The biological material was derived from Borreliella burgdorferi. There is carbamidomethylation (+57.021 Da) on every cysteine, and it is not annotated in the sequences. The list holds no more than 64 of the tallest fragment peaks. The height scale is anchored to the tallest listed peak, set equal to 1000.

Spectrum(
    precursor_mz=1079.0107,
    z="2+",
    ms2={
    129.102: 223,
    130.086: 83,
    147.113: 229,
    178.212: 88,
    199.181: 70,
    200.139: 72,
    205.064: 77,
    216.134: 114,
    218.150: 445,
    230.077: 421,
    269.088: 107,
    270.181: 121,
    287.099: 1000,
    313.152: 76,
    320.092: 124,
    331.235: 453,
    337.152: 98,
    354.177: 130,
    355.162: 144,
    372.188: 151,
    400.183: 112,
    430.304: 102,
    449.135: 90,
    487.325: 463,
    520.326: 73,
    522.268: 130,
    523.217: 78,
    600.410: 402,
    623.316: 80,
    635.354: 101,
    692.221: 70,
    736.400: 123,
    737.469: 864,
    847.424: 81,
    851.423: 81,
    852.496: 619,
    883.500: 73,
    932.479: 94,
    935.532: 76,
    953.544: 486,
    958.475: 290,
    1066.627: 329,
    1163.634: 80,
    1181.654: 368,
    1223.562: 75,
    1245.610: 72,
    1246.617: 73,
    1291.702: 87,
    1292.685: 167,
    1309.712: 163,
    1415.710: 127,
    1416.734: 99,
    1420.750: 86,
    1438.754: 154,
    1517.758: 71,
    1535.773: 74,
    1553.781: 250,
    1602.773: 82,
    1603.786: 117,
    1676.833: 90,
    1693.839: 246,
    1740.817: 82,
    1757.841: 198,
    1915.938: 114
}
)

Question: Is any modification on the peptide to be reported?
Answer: Yes, it bears oxidation on M6 and deamidation on N13.

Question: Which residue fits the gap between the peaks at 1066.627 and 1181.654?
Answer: Spacing 115.027 -> aspartate (D), residue mass 115.027.

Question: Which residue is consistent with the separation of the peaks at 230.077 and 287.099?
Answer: The separation is 57.022, consistent with glycine (G) at residue mass 57.021.

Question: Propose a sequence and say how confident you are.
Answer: DNGIGM(ox)DEQDLTN(deam)HLGVIAK
Probability correct: 99%

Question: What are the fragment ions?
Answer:
147.11: y1 +K
218.15: y2 +A
331.24: y3 +I
430.30: y4 +V
487.33: y5 +G
600.41: y6 +L
737.47: y7 +H
852.50: y8 +N(deam)
953.54: y9 +T
1066.63: y10 +L
1181.65: y11 +D
1309.71: y12 +Q
1438.75: y13 +E
1553.78: y14 +D
1757.84: y16 +GM(ox)
230.08: b2 +DN
287.10: b3 +G
400.18: b4 +I
129.10: y1-18
130.09: y1-17
200.14: y2-18
935.53: y9-18
1163.63: y11-18
1291.70: y12-18
1292.69: y12-17
1420.75: y13-18
1535.77: y14-18
1693.84: y16-64
1740.82: y16-17
269.09: b3-18
372.19: a4
205.06: int. GM(ox)
270.18: int. LGV
320.09: int. GM(ox)D
449.14: int. GM(ox)DE

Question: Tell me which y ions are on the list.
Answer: y1, y2, y3, y4, y5, y6, y7, y8, y9, y10, y11, y12, y13, y14 and y16.

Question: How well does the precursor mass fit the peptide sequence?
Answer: From the calculated m/z, 1079.0101, an error of +0.6 ppm follows.

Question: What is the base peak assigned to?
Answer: The ion at m/z 287.099 is b3, corresponding to the first 3 residues (DNG), charge 1+.